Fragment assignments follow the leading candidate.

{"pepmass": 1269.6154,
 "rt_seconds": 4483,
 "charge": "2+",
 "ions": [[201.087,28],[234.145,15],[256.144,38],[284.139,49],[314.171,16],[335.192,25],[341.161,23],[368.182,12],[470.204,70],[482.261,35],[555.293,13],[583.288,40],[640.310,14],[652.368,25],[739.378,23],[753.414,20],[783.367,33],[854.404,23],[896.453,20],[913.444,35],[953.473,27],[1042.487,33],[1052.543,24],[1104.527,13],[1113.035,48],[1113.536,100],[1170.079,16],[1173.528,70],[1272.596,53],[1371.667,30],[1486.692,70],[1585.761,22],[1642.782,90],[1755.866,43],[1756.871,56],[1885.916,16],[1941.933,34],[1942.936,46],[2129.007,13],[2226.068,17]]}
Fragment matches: y2 at 234.145, y3 at 335.192, y4 at 482.261, y6 at 652.368, y7 at 753.414, y8 at 913.444, y9 at 1042.487, y10 at 1173.528, y11 at 1272.596, y12 at 1371.667, y13 at 1486.692, y14 at 1585.761, y15 at 1642.782, y16 at 1755.866, y18 at 1941.933, y20^2 at 1113.035, b2 at 201.087, b3 at 314.171, b7 at 783.367, b8 at 896.453, b9 at 953.473, b10 at 1052.543, y20-17^2 at 1104.527, PW-28 internal at 256.144, PW internal at 284.139, PWG internal at 341.161, PWGE internal at 470.204, PWGEL internal at 583.288, PWGELG internal at 640.310, y20^2 isotope at 1113.536, y16 isotope at 1756.871, y18 isotope at 1942.936
Likeliest peptide: AELPWGELGVDVVMEC(cam)TGLFTSK
Confidence in the match: very high, 99%
Close rivals: none found
Modified residues: carbamidomethylation on C16 | Molecular formula: C113H176N26O36S2 | Mass error: -0.8 ppm | Cleavages seen: 17 of 22 | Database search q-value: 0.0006 | Neutral mass: 2537.216 Da | Order not fixed by the main ion series: A1-E2, P4-W5, G6-E7, G18-L19, S22-K23

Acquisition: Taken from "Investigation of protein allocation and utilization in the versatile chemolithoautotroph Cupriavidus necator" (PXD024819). Sample source (organism): Cupriavidus necator H16. Recorded for this sample: strain: H16 (DSM 428); genome: GCA_000009285.2; material: whole cells; setting: chemostat steady state; medium: minimal medium, ammonium limitation (fructose carbon source); dilution rate: 0.20 per hour. The protease here was trypsin. Which instrument and fragmentation? Q Exactive HF and HCD.